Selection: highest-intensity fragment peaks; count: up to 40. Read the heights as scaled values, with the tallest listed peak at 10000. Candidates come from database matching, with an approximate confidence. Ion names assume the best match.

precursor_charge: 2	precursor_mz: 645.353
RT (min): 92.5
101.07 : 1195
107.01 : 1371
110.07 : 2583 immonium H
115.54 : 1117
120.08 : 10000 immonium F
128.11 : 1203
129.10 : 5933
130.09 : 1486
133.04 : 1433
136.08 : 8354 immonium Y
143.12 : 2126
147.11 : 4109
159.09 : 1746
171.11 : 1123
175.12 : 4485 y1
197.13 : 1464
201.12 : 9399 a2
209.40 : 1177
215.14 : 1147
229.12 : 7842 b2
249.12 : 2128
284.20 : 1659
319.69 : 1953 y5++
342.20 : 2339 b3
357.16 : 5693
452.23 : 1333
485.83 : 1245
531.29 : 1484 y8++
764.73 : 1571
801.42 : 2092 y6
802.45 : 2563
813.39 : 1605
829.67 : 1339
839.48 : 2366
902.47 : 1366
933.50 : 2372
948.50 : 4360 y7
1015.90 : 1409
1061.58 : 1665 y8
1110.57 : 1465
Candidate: DILFYHVINR
Confidence: 0.99
Alternatives: none found
Modifications: none; Formula: C61H92N16O15; Calculated monoisotopic mass: 1288.6928 Da; Matched intensity: 51%; Cleavages seen: 5 of 9; Protein match: G2/M phase-specific E3 ubiquitin-protein ligase (G2e3, Q5RJY2); Residues: 540-549; Protein's organism: Mus musculus; Neutral mass: 1288.691 Da; Order not shown by the fragments: D1-I2, H6-N9

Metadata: Taxonomy: Mus musculus. Sample conditions: strain: E14 embryonic stem cells; material: nuclear extract; genotype: endogenous N-terminal FLAG-HA-tagged Kat6b; treatment: FLAG affinity purification, bait KAT6B; extract: anti-FLAG pull-down eluate, in-gel trypsin digest. Enzyme used for proteolysis: trypsin. Measured on Orbitrap Fusion Lumos (HCD).